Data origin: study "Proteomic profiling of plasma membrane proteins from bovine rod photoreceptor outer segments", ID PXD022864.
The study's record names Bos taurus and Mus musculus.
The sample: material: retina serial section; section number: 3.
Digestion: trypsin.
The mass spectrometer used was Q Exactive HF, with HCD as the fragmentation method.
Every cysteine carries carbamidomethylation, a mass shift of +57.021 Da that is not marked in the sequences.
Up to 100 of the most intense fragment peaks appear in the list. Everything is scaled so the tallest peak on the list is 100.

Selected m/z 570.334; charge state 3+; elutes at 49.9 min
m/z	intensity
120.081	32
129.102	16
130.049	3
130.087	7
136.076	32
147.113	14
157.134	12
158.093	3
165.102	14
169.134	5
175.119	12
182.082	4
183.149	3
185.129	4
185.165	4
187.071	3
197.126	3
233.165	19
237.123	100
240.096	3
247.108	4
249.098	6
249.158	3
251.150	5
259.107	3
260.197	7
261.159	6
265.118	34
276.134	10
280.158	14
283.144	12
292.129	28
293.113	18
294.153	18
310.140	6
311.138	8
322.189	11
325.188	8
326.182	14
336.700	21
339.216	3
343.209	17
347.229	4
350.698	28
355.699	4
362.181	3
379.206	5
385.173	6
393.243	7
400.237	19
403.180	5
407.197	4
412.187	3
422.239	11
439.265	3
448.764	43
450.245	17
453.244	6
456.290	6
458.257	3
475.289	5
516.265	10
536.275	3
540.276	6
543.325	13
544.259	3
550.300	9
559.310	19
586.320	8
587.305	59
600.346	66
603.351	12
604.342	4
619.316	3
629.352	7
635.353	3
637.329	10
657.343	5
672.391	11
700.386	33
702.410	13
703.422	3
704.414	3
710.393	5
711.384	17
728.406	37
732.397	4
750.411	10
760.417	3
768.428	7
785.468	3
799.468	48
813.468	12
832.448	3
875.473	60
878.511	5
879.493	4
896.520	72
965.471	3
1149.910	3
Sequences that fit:
1. AIHQHLLPPVQQSLK 0.99
Monoisotopic mass: 1707.9784 Da | Backbone bonds with an ion: 13 of 14 | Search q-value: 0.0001 | Source protein: Prom1 protein (Prom1, Q8R056) | Taxon: Mus musculus | Precursor neutral mass: 1707.980 Da | Residues whose order the peaks leave open: A1-I2
Peak identities:
| m/z | ion |
|---|---|
| 129.102 | y1-H2O |
| 130.087 | y1-NH3 |
| 147.113 | y1 |
| 157.134 | a2 |
| 185.129 | b2 |
| 260.197 | y2 |
| 294.153 | b5^2 |
| 322.189 | b3 |
| 325.188 | int PVQ |
| 347.229 | y3 |
| 350.698 | b6^2 |
| 379.206 | int IHQ |
| 400.237 | y7^2 |
| 422.239 | int PPVQ |
| 448.764 | y8^2 |
| 450.245 | b4 |
| 453.244 | int PVQQ |
| 458.257 | y4-NH3 |
| 475.289 | y4 |
| 516.265 | int IHQH |
| 540.276 | int PVQQS |
| 550.300 | int PPVQQ |
| 559.310 | a5 |
| 586.320 | y5-NH3 |
| 587.305 | b5 |
| 603.351 | y5 |
| 637.329 | int PPVQQS |
| 672.391 | a6 |
| 700.386 | b6 |
| 702.410 | y6 |
| 799.468 | y7 |
| 813.468 | b7 |
| 878.511 | y8-H2O |
| 879.493 | y8-NH3 |
| 896.520 | y8 |